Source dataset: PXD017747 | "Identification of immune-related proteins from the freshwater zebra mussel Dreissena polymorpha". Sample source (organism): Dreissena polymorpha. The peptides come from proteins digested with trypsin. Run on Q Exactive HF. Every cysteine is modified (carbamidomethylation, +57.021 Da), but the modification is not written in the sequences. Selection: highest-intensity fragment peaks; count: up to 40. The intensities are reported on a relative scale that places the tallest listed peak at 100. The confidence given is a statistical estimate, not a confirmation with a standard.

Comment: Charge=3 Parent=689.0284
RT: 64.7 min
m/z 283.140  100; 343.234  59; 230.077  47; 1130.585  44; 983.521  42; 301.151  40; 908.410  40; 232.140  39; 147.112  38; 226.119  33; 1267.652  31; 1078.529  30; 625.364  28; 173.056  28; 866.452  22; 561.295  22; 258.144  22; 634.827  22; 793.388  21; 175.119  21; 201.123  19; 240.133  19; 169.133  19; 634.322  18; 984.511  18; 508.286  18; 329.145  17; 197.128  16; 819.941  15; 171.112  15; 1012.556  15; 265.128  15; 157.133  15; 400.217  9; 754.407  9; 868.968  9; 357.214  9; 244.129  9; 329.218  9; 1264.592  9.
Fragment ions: y1 147.11, b2 173.06, internal-PGA 226.12, b3 230.08, internal-VTG-H2O 240.13, internal-VTG 258.14, internal-GPGA 283.14, a4 301.15, b4 329.15, y3 343.23, internal-GVVT 357.21, y7 625.36, y12^2 634.32, y12^2 13C 634.83, y8 754.41, y17^2 868.97, y10 983.52, y11 1130.59, y12 1267.65
Proposed peptides:
* GDGVVTGVIHFTQEGPGAPVK, probability 0.99
PTMs: none | Chemical formula: C92H145N25O29 | Monoisotopic mass: 2064.0640 Da | Precursor error: -0.3 ppm | Intensity explained: 61% | Bond coverage: 10 of 20 | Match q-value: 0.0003 | From protein: Superoxide dismutase [Cu-Zn] (DPMN_042836, A0A9D4CZC2) | Protein's organism: Dreissena polymorpha